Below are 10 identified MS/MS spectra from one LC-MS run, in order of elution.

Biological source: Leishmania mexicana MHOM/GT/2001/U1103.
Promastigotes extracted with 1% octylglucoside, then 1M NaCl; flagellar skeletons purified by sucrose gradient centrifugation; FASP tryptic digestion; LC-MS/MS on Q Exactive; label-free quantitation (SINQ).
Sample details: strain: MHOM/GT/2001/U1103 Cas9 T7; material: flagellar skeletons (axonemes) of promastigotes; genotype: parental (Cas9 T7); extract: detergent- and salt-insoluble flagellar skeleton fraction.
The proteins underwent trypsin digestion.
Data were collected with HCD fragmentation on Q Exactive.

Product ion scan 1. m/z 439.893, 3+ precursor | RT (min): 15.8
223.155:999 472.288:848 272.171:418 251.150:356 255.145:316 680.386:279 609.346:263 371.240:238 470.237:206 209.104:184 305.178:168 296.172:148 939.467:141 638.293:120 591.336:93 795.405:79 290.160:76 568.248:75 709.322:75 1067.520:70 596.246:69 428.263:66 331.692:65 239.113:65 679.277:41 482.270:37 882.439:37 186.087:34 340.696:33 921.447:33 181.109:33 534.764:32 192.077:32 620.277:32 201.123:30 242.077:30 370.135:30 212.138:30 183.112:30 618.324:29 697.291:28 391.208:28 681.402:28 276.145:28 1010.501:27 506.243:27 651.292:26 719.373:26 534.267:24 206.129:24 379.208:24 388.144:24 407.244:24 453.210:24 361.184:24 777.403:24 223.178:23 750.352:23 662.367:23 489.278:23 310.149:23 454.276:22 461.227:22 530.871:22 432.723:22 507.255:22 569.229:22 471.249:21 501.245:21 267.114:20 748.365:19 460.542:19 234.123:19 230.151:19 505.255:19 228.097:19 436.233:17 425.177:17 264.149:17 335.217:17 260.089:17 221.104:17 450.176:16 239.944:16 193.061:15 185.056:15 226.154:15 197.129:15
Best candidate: HIGAGSDAHTVPR (very strong)
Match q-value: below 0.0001
Residues whose order the peaks leave open: H1-I2, P12-R13
Fragment assignments:
272.171,y2
371.240,y3
472.288,y4
609.346,y5
305.178,y5^2+
680.386,y6
340.696,y6^2+
795.405,y7
882.439,y8
939.467,y9
470.237,y9^2+
1010.501,y10
1067.520,y11
534.267,y11^2+
251.150,b2
379.208,b4
436.233,b5
638.293,b7
709.322,b8
255.145,y2-NH3
454.276,y4-H2O
591.336,y5-H2O
296.172,y5-H2O^2+
662.367,y6-H2O
331.692,y6-H2O^2+
777.403,y7-H2O
432.723,y8-H2O^2+
921.447,y9-H2O
461.227,y9-H2O^2+
290.160,b3-H2O
505.255,b6-H2O
620.277,b7-H2O
223.155,a2
181.109,AH-CO internal
183.112,TV-H2O internal
186.087,GAG internal
197.129,VP internal
201.123,TV internal
209.104,AH internal
221.104,HT-H2O internal
239.113,HT internal
242.077,GSD-H2O internal
260.089,GSD internal
310.149,AHT internal
425.177,DAHT internal
534.764,y11^2+ iso1

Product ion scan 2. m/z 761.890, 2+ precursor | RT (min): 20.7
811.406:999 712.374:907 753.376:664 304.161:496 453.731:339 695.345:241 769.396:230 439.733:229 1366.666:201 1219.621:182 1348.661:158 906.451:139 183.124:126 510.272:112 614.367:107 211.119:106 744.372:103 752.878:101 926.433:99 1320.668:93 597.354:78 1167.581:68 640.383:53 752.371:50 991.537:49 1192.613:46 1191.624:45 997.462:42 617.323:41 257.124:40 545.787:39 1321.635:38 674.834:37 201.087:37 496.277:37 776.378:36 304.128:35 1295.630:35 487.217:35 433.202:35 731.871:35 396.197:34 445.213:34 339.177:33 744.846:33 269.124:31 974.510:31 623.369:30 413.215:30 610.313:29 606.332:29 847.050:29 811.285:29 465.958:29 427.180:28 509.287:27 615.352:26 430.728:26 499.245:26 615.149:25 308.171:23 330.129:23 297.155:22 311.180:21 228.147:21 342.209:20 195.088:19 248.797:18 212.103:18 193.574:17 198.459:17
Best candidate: RAQGLADGHLAEER (very strong)
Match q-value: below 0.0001
Residues whose order the peaks leave open: G4-L5
Fragment assignments:
304.161,y2
433.202,y3
617.323,y5
811.406,y7
926.433,y8
997.462,y9
499.245,y9^2+
1167.581,y11
1295.630,y12
1366.666,y13
228.147,b2
597.354,b6
712.374,b7
769.396,b8
906.451,b9
453.731,b9^2+
510.272,b10^2+
545.787,b11^2+
1219.621,b12
610.313,b12^2+
1348.661,b13
674.834,b13^2+
487.217,y4-NH3
211.119,b2-NH3
339.177,b3-NH3
396.197,b4-NH3
509.287,b5-NH3
695.345,b7-NH3
752.371,b8-NH3
445.213,b9-NH3^2+
1191.624,a12
1320.668,a13
752.878,precursor-H2O^2+
753.376,precursor-NH3^2+
195.088,GH internal
201.087,AE internal
257.124,AQG internal
308.171,GHL internal
330.129,AEE internal

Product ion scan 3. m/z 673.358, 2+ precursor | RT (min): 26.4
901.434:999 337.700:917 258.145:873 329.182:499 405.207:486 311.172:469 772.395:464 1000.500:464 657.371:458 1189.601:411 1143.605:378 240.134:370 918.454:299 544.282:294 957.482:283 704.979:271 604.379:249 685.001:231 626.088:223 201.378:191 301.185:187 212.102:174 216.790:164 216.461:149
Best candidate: VASAVEDLRTER (strong)
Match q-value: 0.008
Residues whose order the peaks leave open: V1-S3, E6-R9, T10-R12
Fragment assignments:
405.207,y3
918.454,y7
258.145,b3
329.182,b4
544.282,y4-NH3
657.371,y5-NH3
772.395,y6-NH3
901.434,y7-NH3
1000.500,y8-NH3
240.134,b3-H2O
311.172,b4-H2O
301.185,a4

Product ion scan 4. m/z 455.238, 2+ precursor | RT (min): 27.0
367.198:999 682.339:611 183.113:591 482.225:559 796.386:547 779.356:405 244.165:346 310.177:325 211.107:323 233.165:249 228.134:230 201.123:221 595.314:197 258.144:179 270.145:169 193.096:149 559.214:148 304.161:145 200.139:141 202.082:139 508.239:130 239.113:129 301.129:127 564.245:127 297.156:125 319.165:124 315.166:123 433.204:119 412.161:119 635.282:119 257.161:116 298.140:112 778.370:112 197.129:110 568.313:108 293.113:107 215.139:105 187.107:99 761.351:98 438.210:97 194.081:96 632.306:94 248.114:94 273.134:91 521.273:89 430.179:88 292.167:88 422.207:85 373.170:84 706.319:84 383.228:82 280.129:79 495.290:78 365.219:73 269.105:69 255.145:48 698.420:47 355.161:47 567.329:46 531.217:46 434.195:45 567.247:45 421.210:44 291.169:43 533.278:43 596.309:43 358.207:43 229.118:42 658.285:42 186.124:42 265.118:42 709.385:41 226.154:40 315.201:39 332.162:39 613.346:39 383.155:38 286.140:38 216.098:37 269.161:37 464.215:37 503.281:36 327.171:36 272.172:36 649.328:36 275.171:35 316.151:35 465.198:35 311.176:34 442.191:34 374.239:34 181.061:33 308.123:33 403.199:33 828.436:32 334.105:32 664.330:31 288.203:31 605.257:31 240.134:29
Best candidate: LNSLDGYK (very strong)
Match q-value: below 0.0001
Residues whose order the peaks leave open: Y7-K8
Fragment assignments:
310.177,y2
367.198,y3
482.225,y4
595.314,y5
682.339,y6
796.386,y7
228.134,b2
315.166,b3
292.167,y2-H2O
464.215,y4-H2O
465.198,y4-NH3
664.330,y6-H2O
778.370,y7-H2O
779.356,y7-NH3
211.107,b2-NH3
297.156,b3-H2O
298.140,b3-NH3
200.139,a2
183.113,SL-H2O internal
201.123,SL internal
202.082,NS internal
229.118,LD internal
286.140,LDG internal
316.151,SLD internal
373.170,SLDG internal

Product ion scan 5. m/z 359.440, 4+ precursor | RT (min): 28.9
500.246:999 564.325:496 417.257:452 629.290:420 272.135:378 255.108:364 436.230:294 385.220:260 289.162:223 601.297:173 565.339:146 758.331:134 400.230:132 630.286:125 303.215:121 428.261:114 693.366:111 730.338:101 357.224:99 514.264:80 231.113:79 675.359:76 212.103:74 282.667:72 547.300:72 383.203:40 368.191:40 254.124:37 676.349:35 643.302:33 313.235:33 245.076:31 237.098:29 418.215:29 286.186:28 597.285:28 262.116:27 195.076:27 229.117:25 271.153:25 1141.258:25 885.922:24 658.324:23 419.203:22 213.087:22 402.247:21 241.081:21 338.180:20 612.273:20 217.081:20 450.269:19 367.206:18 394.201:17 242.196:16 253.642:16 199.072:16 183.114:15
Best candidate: LDRLDEEFNRK (very strong)
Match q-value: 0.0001
Residues whose order the peaks leave open: L1-D2, L4-E6, R10-K11
Fragment assignments:
303.215,y2
417.257,y3
564.325,y4
282.667,y4^2+
693.366,y5
229.117,b2
385.220,b3
286.186,y2-NH3
400.230,y3-NH3
547.300,y4-NH3
675.359,y5-H2O
676.349,y5-NH3
338.180,y5-H2O^2+
367.206,b3-H2O
368.191,b3-NH3
357.224,a3
500.246,DRLD internal
514.264,RLDE internal

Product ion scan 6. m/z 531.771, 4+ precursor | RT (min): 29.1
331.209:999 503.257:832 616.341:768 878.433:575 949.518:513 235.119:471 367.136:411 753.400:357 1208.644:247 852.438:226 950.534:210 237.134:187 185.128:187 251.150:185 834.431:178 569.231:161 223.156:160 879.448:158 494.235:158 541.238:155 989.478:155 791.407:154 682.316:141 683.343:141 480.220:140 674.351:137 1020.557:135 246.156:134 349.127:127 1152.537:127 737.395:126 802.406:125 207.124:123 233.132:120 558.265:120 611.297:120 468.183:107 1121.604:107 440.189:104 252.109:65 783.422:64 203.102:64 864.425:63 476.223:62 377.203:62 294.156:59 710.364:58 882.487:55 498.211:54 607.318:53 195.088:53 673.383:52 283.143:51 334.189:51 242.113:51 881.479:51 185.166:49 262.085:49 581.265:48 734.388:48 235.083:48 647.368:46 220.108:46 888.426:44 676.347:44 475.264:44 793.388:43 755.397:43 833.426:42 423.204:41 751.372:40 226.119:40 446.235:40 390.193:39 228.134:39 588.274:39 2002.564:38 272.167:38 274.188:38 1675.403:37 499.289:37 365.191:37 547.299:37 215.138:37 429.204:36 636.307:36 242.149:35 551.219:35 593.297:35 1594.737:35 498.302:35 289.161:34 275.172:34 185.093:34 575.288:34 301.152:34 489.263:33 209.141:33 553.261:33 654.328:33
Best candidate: TTDNHIPHSTAPVHLGDGVR (very strong)
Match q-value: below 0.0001
Residues whose order the peaks leave open: D3-H5, P7-H8, P12-V13, V19-R20
Fragment assignments:
274.188,y2
331.209,y3
446.235,y4
503.257,y5
616.341,y6
753.400,y7
377.203,y7^2+
949.518,y9
475.264,y9^2+
1020.557,y10
1121.604,y11
1208.644,y12
203.102,b2
569.231,b5
682.316,b6
588.274,b11^2+
185.093,b2-H2O
551.219,b5-H2O
802.406,b15-H2O^2+
888.426,b17-H2O^2+
541.238,a5
334.189,PVH internal
365.191,NHI internal
367.136,DNH internal
468.183,TDNH internal
480.220,DNHI internal
494.235,PHSTA internal
Probably mixed in: VHM[Oxidation]NLVVVGHVDAGK/3 at m/z 530.95, with b2 237.134, y3 275.172, y5 489.263, b4 498.211, b5 611.297, y7 683.343, b6 710.364, y9 881.479

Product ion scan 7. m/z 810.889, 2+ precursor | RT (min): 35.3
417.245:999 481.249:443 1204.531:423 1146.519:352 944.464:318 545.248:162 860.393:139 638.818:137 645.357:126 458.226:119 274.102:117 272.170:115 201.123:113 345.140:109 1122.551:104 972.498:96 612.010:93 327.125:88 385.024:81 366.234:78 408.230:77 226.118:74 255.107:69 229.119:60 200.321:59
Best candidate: AASDLSDC[Carbamidomethyl]RLDIER (strong)
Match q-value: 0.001
Residues whose order the peaks leave open: A1-D4, C8-R9, L10-D11, I12-R14
Fragment assignments:
417.245,y3
645.357,y5
481.249,y7^2+
638.818,y10^2+
345.140,b4
458.226,b5
545.248,b6
1204.531,b11
944.464,y7-NH3
1146.519,y9-NH3
327.125,b4-H2O
201.123,LS internal
229.119,DL internal
274.102,ASD internal

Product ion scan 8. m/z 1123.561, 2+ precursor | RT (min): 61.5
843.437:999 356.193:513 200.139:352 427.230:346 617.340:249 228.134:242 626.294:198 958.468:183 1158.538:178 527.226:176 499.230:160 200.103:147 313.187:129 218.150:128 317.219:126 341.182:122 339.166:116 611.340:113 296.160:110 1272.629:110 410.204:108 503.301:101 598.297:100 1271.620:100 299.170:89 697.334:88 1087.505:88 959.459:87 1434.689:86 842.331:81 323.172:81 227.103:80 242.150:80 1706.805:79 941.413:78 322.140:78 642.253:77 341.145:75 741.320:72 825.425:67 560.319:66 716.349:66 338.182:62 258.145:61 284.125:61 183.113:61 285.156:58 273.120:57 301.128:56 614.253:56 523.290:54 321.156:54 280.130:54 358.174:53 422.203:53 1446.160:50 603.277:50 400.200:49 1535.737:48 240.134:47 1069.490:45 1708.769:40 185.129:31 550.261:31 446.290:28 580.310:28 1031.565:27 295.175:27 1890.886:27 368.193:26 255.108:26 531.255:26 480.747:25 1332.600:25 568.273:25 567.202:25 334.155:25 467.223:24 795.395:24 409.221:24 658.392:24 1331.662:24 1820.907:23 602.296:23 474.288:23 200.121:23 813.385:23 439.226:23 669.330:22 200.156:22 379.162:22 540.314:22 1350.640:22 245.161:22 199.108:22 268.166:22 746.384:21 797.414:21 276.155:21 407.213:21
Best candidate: NLQALGNTYLAEDPEGGWVAK (very strong)
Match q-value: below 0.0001
Residues whose order the peaks leave open: N1-L2, G6-N7, A20-K21
Fragment assignments:
218.150,y2
317.219,y3
503.301,y4
560.319,y5
617.340,y6
746.384,y7
843.437,y8
958.468,y9
1087.505,y10
1158.538,y11
1271.620,y12
1434.689,y13
1535.737,y14
1706.805,y16
228.134,b2
356.193,b3
427.230,b4
540.314,b5
825.425,y8-H2O
1069.490,y10-H2O
338.182,b3-H2O
339.166,b3-NH3
409.221,b4-H2O
410.204,b4-NH3
523.290,b5-NH3
580.310,b6-NH3
795.395,b8-NH3
200.139,a2
185.129,AL internal
199.108,PE-CO internal
200.103,QA internal
227.103,PE internal
242.150,LQ internal
255.108,GNT-H2O internal
273.120,GNT internal
284.125,PEG internal
285.156,LGN internal
301.128,GGW internal
313.187,LQA internal
341.145,PEGG internal
379.162,NTY internal
400.200,GGWV internal
527.226,PEGGW internal
626.294,PEGGWV internal
1272.629,y12 iso1

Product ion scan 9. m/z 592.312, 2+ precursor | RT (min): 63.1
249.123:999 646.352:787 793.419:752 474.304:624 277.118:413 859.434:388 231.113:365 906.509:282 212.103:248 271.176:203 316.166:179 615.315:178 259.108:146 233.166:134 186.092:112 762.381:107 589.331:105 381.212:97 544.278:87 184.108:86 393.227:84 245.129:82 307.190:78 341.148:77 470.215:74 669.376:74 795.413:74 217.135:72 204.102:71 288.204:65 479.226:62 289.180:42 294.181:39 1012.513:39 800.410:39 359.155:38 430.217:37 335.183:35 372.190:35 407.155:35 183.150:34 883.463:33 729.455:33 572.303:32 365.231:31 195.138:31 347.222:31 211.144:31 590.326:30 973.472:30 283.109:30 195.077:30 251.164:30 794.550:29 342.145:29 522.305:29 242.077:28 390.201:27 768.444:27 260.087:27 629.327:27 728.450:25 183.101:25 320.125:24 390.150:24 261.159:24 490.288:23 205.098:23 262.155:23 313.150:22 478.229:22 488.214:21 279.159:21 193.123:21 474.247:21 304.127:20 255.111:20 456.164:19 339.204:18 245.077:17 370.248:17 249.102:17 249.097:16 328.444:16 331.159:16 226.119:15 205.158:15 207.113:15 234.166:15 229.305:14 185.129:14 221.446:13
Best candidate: IPNPFAYSFK (strong)
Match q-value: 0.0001
Residues whose order the peaks leave open: I1-P2, F9-K10
Fragment assignments:
294.181,y2
381.212,y3
544.278,y4
615.315,y5
762.381,y6
859.434,y7
430.217,y7^2+
973.472,y8
211.144,b2
183.150,a2
Probably mixed in: EFLFGDSVIR/2 at m/z 591.81, with b2 277.118, y2 288.204, b3 390.201, y4 474.304, y5 589.331, y6 646.352, y7 793.419, y8 906.509

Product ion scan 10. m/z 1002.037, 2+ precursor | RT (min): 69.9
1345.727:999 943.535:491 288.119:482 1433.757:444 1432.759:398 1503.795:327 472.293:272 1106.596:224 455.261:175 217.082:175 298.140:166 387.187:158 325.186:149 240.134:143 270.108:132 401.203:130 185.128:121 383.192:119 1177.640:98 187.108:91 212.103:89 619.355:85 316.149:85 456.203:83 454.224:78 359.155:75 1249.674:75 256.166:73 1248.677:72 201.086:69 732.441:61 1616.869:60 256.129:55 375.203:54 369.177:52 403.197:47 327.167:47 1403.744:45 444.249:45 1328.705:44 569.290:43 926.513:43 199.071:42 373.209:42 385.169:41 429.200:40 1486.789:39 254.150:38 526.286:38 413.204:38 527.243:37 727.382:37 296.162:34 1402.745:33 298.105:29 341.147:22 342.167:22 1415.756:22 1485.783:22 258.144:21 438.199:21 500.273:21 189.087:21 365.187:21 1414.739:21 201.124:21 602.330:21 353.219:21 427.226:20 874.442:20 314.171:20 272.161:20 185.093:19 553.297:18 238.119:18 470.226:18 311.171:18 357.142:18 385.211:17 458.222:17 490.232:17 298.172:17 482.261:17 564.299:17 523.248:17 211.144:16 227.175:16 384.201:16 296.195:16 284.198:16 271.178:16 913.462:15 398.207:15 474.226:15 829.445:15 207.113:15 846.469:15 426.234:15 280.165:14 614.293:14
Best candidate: VSEALASPAAYPNLFPSLR (very strong)
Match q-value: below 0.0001
Residues whose order the peaks leave open: V1-S2, P12-N13, P16-R19
Fragment assignments:
472.293,y4
619.355,y5
732.441,y6
943.535,y8
1106.596,y9
1177.640,y10
1248.677,y11
1345.727,y12
1432.759,y13
1503.795,y14
1616.869,y15
187.108,b2
316.149,b3
387.187,b4
500.273,b5
271.178,y2-NH3
455.261,y4-NH3
602.330,y5-NH3
829.445,y7-NH3
926.513,y8-NH3
1328.705,y12-NH3
1414.739,y13-H2O
1485.783,y14-H2O
1486.789,y14-NH3
298.140,b3-H2O
369.177,b4-H2O
482.261,b5-H2O
553.297,b6-H2O
185.093,SP internal
185.128,AL internal
189.087,SE-CO internal
199.071,SE-H2O internal
201.086,EA internal
201.124,SL internal
212.103,PN internal
217.082,SE internal
238.119,ASP-H2O internal
240.134,PAA internal
254.150,LAS-H2O internal
256.129,ASP internal
256.166,ALA internal
270.108,SEA-H2O internal
272.161,LAS internal
288.119,SEA internal
296.162,EAL-H2O internal
314.171,EAL internal
325.186,PNL internal
327.167,ASPA internal
375.203,NLF internal
385.211,EALA internal
401.203,SEAL internal
403.197,PAAY internal
614.293,PAAYPN internal
1249.674,y11 iso1
1433.757,y13 iso1